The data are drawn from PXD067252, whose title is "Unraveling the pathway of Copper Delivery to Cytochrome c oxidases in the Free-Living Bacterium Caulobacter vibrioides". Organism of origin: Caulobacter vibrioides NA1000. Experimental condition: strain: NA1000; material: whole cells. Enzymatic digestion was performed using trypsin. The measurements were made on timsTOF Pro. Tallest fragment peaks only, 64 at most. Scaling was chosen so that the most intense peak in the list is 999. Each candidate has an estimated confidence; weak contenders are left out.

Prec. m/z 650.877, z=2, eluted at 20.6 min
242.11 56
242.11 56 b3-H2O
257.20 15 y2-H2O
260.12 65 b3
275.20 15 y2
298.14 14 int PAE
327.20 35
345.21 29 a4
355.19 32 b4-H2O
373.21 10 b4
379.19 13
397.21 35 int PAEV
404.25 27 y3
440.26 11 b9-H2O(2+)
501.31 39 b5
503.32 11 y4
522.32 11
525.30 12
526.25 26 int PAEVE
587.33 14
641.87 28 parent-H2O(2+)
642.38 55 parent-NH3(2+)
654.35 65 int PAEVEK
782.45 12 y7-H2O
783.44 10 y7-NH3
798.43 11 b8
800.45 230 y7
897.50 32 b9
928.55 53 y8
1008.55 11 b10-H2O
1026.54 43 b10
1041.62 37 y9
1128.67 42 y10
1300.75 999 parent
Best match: TASLKPAEVEKK - 0.99
Theoretical neutral mass: 1299.7398 Da
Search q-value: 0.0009
From protein: Large ribosomal subunit protein uL13 (rplM, A0A0H3C7X8)
Position in protein: 5-16
Neutral mass: 1299.739 Da
Specificity: one end was not made by the enzyme
Stretches of unproven order: T1-A2, P6-E8